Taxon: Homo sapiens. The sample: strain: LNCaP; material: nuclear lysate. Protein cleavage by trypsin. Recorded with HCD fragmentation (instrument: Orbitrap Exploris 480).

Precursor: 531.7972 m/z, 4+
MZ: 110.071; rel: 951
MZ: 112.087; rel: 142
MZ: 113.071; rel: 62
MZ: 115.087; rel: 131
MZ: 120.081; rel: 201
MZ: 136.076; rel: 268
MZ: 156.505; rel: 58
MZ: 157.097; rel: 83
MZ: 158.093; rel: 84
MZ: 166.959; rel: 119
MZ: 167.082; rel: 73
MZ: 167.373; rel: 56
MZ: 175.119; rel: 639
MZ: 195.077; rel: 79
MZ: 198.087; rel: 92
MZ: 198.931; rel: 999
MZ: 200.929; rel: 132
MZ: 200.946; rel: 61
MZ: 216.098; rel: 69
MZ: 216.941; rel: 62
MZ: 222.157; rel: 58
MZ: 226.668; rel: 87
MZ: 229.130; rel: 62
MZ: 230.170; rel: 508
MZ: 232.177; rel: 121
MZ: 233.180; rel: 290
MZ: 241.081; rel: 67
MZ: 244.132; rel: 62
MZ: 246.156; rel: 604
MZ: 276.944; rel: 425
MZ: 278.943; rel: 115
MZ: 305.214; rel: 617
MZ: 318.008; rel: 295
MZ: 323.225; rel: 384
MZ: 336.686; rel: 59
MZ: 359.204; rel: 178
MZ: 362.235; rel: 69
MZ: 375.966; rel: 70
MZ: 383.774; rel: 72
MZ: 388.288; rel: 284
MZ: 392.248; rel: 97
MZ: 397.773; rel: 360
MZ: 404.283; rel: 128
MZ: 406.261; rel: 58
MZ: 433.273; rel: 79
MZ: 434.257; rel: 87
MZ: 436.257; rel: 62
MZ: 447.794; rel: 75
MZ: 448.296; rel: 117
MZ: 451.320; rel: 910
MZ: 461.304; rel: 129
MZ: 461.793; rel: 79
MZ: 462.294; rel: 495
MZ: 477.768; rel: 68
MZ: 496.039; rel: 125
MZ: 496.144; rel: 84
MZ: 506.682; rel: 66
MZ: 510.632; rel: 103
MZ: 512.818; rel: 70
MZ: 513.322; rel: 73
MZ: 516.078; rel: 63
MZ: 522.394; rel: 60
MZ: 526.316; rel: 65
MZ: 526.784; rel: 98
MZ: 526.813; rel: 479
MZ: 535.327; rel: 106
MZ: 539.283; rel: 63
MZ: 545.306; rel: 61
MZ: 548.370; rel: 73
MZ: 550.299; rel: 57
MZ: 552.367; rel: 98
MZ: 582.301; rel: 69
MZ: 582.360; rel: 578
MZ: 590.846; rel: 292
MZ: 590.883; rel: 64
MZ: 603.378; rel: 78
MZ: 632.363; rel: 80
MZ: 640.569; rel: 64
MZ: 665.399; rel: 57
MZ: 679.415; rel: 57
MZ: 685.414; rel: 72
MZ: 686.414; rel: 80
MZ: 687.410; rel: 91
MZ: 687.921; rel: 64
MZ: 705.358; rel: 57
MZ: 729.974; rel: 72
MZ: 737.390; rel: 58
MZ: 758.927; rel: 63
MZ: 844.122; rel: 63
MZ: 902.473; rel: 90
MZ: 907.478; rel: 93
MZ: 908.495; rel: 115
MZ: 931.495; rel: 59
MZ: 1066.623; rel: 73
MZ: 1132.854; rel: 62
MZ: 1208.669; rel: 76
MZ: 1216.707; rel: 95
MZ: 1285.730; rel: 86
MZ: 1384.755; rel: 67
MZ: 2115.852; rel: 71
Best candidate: (tmtpro)-GK(tmtpro)EEQM(ox)NTMK(tmtpro) (0.99)
Formula: C71[13C]21H157N17[15N]6O28S2; Calculated mass: 2123.1536 Da; Precursor mass error: +2.8 ppm; Backbone bonds with an ion: 7 of 9; Neutral mass: 2123.160 Da
Peak identities: [(451.32, "y1"), (305.21, "cleaved tag"), (582.36, "y2"), (462.29, "b3^2"), (526.81, "b4^2"), (397.77, "b2^2"), (590.85, "b5^2"), (362.24, "b1"), (665.40, "y3-18")]